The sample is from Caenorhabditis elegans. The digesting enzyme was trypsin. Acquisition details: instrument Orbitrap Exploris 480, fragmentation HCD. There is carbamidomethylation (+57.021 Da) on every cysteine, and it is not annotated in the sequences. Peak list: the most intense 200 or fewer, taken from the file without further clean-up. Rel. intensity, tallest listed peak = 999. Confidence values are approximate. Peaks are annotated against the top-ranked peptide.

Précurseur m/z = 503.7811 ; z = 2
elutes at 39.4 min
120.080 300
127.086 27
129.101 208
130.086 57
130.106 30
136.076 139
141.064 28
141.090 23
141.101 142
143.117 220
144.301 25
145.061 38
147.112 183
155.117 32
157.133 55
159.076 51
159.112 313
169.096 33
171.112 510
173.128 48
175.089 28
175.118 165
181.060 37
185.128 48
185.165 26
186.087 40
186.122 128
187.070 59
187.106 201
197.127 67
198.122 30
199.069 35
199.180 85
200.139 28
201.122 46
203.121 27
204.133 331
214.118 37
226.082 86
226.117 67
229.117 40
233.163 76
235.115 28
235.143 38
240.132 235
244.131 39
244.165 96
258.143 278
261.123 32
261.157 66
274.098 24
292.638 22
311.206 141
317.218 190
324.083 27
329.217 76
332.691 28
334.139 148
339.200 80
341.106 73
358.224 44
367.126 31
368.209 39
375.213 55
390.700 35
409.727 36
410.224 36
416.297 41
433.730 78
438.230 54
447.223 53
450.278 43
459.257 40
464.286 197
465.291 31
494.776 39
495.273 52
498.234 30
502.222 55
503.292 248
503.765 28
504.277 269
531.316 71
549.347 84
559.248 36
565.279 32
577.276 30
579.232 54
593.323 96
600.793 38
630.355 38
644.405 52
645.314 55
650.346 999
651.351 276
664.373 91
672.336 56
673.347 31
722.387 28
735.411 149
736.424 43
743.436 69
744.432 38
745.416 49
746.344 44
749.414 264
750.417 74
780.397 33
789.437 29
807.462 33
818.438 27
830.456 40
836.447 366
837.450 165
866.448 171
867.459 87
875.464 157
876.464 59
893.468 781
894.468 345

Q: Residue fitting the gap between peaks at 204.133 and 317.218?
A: The observed gap, 113.085, agrees with the residue mass of leucine or isoleucine (L/I), 113.084.

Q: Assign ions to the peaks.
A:
147.11 → y(1) +K
204.13 → y(2) +G
317.22 → y(3) +L
464.29 → y(4) +F
593.32 → y(5) +E
650.35 → y(6) +G
749.41 → y(7) +V
375.21 → y(7)^2
836.45 → y(8) +S
893.47 → y(9) +G
171.11 → b(2) +LG
258.14 → b(3) +S
129.10 → y(1)-18
130.09 → y(1)-17
186.12 → y(2)-18
187.11 → y(2)-17
818.44 → y(8)-18
875.46 → y(9)-18
438.23 → y(9)-18^2
240.13 → b(3)-18
339.20 → b(4)-18
672.34 → b(7)-18
143.12 → a(2)
494.78 → parent-18^2
145.06 → internal GS
159.08 → internal GE-28
187.07 → internal GE
233.16 → internal FL-28
261.16 → internal FL
334.14 → internal GEF
447.22 → internal GEFL
120.08 → immonium F
130.11 → y(1)-18 M+1
465.29 → y(4) M+1
651.35 → y(6) M+1
750.42 → y(7) M+1
837.45 → y(8) M+1
876.46 → y(9)-18 M+1
894.47 → y(9) M+1

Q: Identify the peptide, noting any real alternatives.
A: LGSVGEFLGK 99%

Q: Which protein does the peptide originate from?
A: ATP-dependent RNA helicase A (rha-1, Q22307), residues 819 to 828.

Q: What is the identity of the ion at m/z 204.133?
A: Ion y(2) is the peak at m/z 204.133: the last 2 residues (GK), charge 1+.

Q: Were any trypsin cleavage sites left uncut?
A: Missed sites: 0.

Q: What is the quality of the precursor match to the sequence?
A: Theoretical m/z = 503.7820, thus error = -1.8 ppm.